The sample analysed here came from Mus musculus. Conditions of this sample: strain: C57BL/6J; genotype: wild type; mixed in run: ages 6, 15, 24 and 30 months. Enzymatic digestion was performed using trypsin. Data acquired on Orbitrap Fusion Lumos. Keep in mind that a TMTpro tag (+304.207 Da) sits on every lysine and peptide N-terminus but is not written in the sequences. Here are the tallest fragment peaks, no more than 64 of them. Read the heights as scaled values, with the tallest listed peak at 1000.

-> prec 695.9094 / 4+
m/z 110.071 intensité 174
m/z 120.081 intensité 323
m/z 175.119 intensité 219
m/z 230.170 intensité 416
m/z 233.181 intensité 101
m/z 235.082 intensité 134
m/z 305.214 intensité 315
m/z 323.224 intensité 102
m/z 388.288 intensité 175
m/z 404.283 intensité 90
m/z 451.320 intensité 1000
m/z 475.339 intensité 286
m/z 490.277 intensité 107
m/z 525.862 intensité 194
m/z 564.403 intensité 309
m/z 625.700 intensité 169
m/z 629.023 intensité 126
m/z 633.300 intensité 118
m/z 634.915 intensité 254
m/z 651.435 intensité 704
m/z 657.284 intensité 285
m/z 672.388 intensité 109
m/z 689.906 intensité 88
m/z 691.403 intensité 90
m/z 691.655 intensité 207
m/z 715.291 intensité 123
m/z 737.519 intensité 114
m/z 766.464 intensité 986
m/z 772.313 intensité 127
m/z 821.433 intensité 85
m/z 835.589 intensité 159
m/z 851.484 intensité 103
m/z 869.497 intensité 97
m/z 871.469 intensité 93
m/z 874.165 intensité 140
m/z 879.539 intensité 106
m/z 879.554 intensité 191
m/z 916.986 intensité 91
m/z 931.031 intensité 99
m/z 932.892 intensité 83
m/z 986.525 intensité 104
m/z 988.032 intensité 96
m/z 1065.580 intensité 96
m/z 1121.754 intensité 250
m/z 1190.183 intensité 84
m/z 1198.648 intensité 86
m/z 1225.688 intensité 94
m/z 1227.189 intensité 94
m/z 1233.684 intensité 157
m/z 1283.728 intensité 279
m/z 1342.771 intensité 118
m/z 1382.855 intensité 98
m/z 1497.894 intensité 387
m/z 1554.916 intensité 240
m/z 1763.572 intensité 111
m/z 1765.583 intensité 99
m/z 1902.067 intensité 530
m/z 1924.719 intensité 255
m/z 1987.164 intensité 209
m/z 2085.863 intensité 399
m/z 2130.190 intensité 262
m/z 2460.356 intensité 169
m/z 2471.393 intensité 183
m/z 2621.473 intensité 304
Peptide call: KVITAFNDGLN[Ammonia-loss]HLDSLK (medium)
Labelled peaks: y1 at 451.320, y4 at 766.464, y3 at 651.435, b12 at 1902.067, b8 at 1497.894, immonium F at 120.081, tag ion at 305.214, y2 at 564.403, b3^2 at 475.339, y9 at 1283.728, b14 at 2130.190, b6^2 at 634.915, b5 at 1121.754, b9 at 1554.916, prec-NH3^4 at 691.655, b4^2 at 525.862, y5 at 879.554, immonium H at 110.071, internal-N[Ammonia-loss]H at 235.082, b1 at 737.519, b13^3 at 672.388, b7 at 1382.855, prec-H2O^4 at 691.403, y12-H2O^2 at 821.433